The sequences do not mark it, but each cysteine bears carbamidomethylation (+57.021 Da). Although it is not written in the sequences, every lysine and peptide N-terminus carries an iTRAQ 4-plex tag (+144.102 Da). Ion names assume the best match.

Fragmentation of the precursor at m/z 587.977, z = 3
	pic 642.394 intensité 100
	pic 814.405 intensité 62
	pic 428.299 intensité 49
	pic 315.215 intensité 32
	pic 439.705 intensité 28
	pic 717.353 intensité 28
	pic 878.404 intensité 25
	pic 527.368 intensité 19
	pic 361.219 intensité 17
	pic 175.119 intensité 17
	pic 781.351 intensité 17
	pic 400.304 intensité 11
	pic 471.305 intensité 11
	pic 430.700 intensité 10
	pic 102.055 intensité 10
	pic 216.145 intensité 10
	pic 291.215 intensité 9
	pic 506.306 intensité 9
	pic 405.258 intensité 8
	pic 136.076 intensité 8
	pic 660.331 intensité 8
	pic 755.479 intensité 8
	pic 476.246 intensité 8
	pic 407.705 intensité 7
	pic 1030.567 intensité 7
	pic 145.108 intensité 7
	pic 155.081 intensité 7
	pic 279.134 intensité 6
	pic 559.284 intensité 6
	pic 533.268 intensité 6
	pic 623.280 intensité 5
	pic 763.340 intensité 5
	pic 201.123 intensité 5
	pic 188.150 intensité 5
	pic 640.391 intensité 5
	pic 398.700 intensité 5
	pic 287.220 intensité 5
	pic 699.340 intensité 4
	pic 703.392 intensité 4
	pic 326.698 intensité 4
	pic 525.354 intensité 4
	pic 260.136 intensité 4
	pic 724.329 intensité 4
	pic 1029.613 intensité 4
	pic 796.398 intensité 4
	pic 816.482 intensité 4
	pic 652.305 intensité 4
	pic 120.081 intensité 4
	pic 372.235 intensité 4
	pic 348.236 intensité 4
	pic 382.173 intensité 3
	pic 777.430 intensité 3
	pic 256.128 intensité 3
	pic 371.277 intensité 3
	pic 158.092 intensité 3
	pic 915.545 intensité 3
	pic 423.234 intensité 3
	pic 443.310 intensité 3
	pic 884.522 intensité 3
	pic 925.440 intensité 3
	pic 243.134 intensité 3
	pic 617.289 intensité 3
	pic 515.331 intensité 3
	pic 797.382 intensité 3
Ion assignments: y1 +R (175.119), y3 +SV (361.219), y4 +D (476.246), y5 +M[+15.9949] (623.280), y6 +T (724.329), y7 +G (781.351), y8 +P (878.404), y8++ (439.705), b1 +A (216.145), b2 +V (315.215), b3 +L (428.299), b4 +V (527.368), b5 +D (642.394), b6 +L (755.479), b7 +E (884.522), y1-NH3 (158.092), y5-CH4SO (559.284), y6-CH4SO (660.331), y7-CH4SO (717.353), y7-H2O (763.340), y7-H2O++ (382.173), y8-CH4SO (814.405), y8-CH4SO++ (407.705), y8-H2O++ (430.700), a1 (188.150), a2 (287.220), a3 (400.304), PG internal (155.081), LE internal (243.134), PGT internal (256.128), imm. E (102.055), intact tag (145.108)
Sequences that fit:
- AVLVDLEPGTM[+15.9949]DSVR - secure
PTMs: oxidation on M11
Molecular formula: C72[13C]3H128N19[15N]O26S
Calculated mass: 1760.9100 Da
Share of listed intensity explained: 77%
Cleavages seen: 13 of 14
Order not fixed by the main ion series: S13-V14

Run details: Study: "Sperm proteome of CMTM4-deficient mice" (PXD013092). This one is from Mus musculus. The sample: material: sperm; itraq mix: Cmtm4 knockout and wild type. Protease for the digest: trypsin. Which instrument? Q Exactive.